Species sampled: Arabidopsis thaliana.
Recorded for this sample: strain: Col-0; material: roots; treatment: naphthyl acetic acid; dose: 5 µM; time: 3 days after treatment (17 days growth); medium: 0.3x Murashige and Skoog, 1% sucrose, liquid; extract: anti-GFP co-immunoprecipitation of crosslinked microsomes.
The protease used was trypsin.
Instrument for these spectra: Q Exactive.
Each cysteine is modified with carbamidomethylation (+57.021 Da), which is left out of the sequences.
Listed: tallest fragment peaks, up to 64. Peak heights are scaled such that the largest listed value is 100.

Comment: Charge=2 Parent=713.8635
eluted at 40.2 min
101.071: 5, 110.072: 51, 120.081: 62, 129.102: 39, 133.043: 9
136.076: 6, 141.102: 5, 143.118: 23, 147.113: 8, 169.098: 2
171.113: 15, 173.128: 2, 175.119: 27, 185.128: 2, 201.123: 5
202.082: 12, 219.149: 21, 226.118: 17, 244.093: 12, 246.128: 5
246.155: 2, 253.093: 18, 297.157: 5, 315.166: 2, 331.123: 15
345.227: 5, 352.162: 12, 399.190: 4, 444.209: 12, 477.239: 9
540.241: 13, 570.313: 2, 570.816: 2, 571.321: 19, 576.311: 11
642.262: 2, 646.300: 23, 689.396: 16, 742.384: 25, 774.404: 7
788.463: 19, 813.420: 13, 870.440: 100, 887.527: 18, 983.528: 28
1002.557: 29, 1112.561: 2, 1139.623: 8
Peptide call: ISNELGAGNPEVAR (very likely)
Modifications: none
Chemical formula: C59H99N19O22
Mass error: -6.1 ppm
Matched intensity: 32%
Bond coverage: 9 of 13
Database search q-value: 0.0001
Order not fixed by the main ion series: I1-S2, A7-N9, P10-E11
Marked peaks:
mz,ion
870.440,y9
983.528,y10
175.119,y1
571.321,y5
331.123,internal SNE
813.420,y8
444.209,b4
201.123,b2
297.157,b3-H2O
345.227,y3
1112.561,y11
246.155,y2
315.166,b3
173.128,a2